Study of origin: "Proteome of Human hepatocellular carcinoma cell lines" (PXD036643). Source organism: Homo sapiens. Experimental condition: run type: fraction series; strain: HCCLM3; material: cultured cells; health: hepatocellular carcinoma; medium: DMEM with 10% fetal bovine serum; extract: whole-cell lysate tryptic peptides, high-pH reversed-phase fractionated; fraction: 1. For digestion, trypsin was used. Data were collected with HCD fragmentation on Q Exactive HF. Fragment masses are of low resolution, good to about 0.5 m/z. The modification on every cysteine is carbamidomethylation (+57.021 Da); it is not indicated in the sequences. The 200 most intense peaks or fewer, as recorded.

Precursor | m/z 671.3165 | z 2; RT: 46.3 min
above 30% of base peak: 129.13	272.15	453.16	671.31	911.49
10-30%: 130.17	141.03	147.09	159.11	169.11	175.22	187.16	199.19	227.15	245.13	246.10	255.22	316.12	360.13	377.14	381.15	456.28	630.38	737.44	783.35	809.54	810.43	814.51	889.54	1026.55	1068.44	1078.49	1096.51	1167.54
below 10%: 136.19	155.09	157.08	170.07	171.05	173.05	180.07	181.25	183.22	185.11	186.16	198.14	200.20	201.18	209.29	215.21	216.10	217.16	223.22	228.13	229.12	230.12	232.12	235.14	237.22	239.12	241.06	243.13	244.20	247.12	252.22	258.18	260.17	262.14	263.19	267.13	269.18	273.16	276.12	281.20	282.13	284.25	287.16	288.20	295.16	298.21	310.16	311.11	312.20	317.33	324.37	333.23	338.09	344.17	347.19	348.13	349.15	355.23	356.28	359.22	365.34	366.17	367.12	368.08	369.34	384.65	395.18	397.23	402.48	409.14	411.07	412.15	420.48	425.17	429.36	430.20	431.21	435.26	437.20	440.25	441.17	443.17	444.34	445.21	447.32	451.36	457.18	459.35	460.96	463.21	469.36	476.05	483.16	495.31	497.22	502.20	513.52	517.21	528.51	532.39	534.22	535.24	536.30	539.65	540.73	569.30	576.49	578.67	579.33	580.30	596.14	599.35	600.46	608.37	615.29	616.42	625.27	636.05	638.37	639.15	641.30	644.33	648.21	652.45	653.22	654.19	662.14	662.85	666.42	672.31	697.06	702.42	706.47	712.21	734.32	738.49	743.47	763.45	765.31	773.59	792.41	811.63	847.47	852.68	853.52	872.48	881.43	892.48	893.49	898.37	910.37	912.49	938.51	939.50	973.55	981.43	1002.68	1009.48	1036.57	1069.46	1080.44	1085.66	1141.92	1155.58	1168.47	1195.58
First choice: none found